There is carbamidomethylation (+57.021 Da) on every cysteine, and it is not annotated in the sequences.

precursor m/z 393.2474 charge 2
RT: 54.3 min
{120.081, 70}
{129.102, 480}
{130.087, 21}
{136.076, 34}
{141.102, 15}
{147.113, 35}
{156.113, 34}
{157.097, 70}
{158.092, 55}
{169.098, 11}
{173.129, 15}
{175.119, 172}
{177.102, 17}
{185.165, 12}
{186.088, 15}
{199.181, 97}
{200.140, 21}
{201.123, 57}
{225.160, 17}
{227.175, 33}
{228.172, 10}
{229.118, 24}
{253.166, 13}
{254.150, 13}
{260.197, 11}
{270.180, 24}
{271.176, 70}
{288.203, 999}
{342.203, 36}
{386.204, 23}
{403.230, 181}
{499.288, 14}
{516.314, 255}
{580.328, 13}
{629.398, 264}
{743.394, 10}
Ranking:
1. GVILDLR: very low
2. GVLLDIR: very low
3. GVLLDLR: very low
Leucine and isoleucine cannot be told apart here.
Labelled peaks (top candidate): y1 +R at 175.12, y2 +L at 288.20, y3 +D at 403.23, y4 +L at 516.31, y5 +I at 629.40, b2 +GV at 157.10, b3 +I at 270.18, y1-NH3 at 158.09, y2-NH3 at 271.18, y3-NH3 at 386.20, y4-NH3 at 499.29, a2 at 129.10, int IL-CO at 199.18, int LD-CO at 201.12, int IL at 227.18, int LD at 229.12, int ILD at 342.20

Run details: The digest was prepared with trypsin. Fragmentation was carried out by HCD, with Q Exactive as the instrument.